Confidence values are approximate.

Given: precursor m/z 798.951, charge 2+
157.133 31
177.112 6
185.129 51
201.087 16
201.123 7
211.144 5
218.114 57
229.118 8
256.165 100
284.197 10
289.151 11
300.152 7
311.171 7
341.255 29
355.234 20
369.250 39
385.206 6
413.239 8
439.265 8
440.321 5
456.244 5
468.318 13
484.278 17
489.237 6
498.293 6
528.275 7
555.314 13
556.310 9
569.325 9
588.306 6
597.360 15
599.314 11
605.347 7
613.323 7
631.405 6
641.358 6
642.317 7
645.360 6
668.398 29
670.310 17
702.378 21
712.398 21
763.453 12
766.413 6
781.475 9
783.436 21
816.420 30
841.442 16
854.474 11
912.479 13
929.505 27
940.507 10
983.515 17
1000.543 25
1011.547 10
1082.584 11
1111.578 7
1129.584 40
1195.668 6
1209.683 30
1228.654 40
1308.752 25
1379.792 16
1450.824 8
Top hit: ALAIVEALNGKEVAAQ
Confidence: confident
Formula: C70H121N19O23; Monoisotopic mass: 1595.8883 Da; Explained intensity: 70%; Taxon: Homo sapiens; Neutral mass: 1595.887 Da; Order not shown by the fragments: A1-L2, K11-E12
Labelled peaks:
| m/z | ion |
|---|---|
| 218.114 | y2 |
| 289.151 | y3 |
| 645.360 | y6 |
| 702.378 | y7 |
| 816.420 | y8 |
| 929.505 | y9 |
| 1000.543 | y10 |
| 1129.584 | y11 |
| 1228.654 | y12 |
| 185.129 | b2 |
| 256.165 | b3 |
| 369.250 | b4 |
| 468.318 | b5 |
| 597.360 | b6 |
| 668.398 | b7 |
| 781.475 | b8 |
| 1209.683 | b12 |
| 605.347 | b12(2+) |
| 1308.752 | b13 |
| 1379.792 | b14 |
| 1450.824 | b15 |
| 201.087 | y2-17 |
| 912.479 | y9-17 |
| 983.515 | y10-17 |
| 1111.578 | y11-18 |
| 157.133 | a2 |
| 341.255 | a4 |
| 440.321 | a5 |
| 201.123 | int VE-28 |
| 229.118 | int VE |
| 284.197 | int AIV |
| 413.239 | int AIVE |

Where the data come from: The sample was obtained from Homo sapiens. W6/32 immunoprecipitation of MHC class I from CHAPS lysates, TFA elution, split onto C18 Sep-Pak with 5/20/35/50% ACN or sequential elution, C18 desalting; nanoLC (EASY-nLC 1200, C18-AQ, 44 min) on Orbitrap Exploris 480 / Q Exactive, DDA. Recorded for this sample: strain: LP-1; material: cell line MHC class I immunopeptides; extract: 35% acetonitrile C18 elution. Take into account that no protease digestion was applied to these peptides. Peptide fragmentation: HCD.